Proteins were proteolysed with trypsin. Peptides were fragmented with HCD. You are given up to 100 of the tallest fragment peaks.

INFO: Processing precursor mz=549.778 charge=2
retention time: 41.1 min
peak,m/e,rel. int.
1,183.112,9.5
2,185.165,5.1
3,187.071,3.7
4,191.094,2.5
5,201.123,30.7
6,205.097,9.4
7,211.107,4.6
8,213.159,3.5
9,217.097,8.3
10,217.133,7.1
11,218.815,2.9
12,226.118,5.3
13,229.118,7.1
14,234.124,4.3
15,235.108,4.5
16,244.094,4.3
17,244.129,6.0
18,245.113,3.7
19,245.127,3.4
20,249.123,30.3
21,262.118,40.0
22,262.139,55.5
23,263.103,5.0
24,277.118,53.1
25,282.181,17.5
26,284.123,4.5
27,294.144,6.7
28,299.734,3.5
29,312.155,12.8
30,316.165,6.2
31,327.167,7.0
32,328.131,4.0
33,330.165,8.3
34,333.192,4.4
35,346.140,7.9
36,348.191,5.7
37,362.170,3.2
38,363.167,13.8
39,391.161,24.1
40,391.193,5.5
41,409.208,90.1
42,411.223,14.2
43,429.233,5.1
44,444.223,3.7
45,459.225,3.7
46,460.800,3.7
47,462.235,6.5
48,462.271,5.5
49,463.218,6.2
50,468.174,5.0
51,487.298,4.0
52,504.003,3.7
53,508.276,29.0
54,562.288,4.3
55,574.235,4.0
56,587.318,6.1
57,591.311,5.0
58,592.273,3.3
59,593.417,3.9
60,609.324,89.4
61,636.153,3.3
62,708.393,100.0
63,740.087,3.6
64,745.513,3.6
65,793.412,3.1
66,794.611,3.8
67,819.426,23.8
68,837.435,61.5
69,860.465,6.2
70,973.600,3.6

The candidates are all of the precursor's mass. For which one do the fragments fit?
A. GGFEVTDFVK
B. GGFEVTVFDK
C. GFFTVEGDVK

B, GGFEVTVFDK. b and y ions matched in the spectrum: 6 for A, 8 for B and 1 for C.

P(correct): 99%
What each peak is:
m/z 183.112: internal VT-H2O
m/z 201.123: internal VT
m/z 205.097: internal GF
m/z 211.107: internal EV-H2O
m/z 229.118: internal EV
m/z 234.124: a(3)+
m/z 235.108: internal FD-CO
m/z 244.129: y(2)-H2O+
m/z 245.113: y(2)-NH3+
m/z 249.123: internal FE-CO
m/z 262.118: b(3)+
m/z 262.139: y(2)+
m/z 263.103: internal FD
m/z 277.118: internal FE
m/z 312.155: internal EVT-H2O
m/z 330.165: internal EVT
m/z 348.191: internal TVF
m/z 362.170: internal VFD
m/z 363.167: a(4)+
m/z 391.161: b(4)+
m/z 409.208: y(3)+
m/z 429.233: internal EVTV
m/z 463.218: internal TVFD
m/z 508.276: y(4)+
m/z 591.311: y(5)-H2O+
m/z 609.324: y(5)+
m/z 708.393: y(6)+
m/z 819.426: y(7)-H2O+
m/z 837.435: y(7)+